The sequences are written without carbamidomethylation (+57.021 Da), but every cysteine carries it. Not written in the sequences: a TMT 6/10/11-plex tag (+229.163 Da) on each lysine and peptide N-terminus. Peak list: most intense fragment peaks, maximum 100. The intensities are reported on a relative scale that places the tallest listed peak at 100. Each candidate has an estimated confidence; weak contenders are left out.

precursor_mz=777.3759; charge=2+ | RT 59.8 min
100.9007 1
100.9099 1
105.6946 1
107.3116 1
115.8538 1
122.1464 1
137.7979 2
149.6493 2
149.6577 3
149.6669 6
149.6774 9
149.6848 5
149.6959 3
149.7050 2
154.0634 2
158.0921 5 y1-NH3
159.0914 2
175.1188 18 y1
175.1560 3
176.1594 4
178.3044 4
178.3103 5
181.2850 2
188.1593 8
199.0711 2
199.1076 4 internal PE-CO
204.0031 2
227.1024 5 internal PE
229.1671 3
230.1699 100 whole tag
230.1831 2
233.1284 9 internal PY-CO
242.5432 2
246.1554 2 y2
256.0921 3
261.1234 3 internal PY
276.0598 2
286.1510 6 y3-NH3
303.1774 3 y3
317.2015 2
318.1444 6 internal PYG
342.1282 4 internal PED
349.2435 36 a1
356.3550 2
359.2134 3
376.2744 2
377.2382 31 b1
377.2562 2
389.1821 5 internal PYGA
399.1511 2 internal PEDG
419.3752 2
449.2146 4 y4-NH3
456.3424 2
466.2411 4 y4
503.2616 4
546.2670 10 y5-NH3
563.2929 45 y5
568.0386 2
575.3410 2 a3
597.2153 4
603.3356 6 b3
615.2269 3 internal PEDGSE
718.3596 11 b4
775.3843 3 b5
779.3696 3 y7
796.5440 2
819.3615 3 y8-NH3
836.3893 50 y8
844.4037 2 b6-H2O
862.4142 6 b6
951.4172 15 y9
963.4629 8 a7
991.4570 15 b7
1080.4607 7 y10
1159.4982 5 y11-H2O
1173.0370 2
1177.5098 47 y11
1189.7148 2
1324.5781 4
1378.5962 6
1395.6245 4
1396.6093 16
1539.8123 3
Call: FPEDGSEPYGAR - firm, 99%
Modifications: only the fixed ones | Formula: C66[13C]4H101N16[15N]O23 | Error: +0.8 ppm | Protein: Fructose-1,6-bisphosphatase isozyme 2 (Fbp2, P70695) | Taxon: Mus musculus | Residues the ladder does not order: none

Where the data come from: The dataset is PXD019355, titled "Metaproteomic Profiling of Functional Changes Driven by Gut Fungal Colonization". The material is from Mus musculus. The sample: material: jejunal tissue. For digestion, trypsin was used. Spectra were recorded on Orbitrap Fusion Lumos using HCD fragmentation.